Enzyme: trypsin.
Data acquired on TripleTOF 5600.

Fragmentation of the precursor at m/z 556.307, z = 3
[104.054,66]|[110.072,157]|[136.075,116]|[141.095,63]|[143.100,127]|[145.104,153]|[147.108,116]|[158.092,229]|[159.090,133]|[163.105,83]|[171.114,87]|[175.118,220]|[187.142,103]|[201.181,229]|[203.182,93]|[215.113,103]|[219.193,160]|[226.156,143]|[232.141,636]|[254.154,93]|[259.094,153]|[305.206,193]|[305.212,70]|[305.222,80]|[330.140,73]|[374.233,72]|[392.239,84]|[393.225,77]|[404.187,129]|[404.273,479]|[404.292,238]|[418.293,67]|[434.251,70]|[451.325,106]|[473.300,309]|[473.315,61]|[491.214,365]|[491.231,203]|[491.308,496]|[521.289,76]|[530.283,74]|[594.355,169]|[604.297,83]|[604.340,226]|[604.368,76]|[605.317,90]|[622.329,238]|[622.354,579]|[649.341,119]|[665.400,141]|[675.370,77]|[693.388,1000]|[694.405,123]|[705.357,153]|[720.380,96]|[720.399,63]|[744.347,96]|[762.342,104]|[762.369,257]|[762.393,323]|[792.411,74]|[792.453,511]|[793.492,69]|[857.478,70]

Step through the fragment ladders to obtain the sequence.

The precursor at m/z 556.307, charge 3+, has a neutral mass of 1665.899 Da.

Beginning at water plus a proton (19.018), read the y ions from the C-terminus:
y1 175.118: +156.100 = R
y2 232.141: +57.023 = G
y4 404.187: +172.046 = a gap (could be D + G, in either order)
y5 491.214: +87.027 = S
y6 604.297: +113.083 = L/I
y7 705.357: +101.060 = T
y8 762.369: +57.012 = G
Taking the last y ion from MH+ leaves 904.54 = residues left unassigned

Reading the b ions from the N-terminus, with a proton (1.007) as the start:
b1 404.273: +403.266 = V with the terminal +304.21
b2 491.308: +87.035 = S
b3 622.354: +131.046 = M
b4 693.388: +71.034 = A
b5 792.453: +99.065 = V

Between the cleavages of b 792.453 and y 762.369, by the precursor mass: 113.09 = L/I

Result: (itraq8)-VSMAVLGTLS<gap 172.046>GR, incomplete where a mass is shown. Mass does not tell L from I, so L stands for either.

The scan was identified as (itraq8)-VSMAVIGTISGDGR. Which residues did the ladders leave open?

172.046 Da is GD, whose residues add up to 172.048.
Whole peptide: calculated 1665.903 Da, measured 1665.899.

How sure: almost certain
Interpreted peaks: immonium M = 104.054 | y1-NH3 = 158.092 | y1 = 175.118 | y2-NH3 = 215.113 | y2 = 232.141 | intact tag = 305.212 | y3-NH3 = 330.140 | y4 = 404.187 | b1 = 404.273 | b2-H2O = 473.300 | y5 = 491.214 | b2 = 491.308 | a3 = 594.355 | y6 = 604.297 | b3-H2O = 604.340 | b3 = 622.354 | b4-H2O = 675.370 | b4 = 693.388 | y7 = 705.357 | y8-H2O = 744.347 | y8 = 762.369 | b5 = 792.453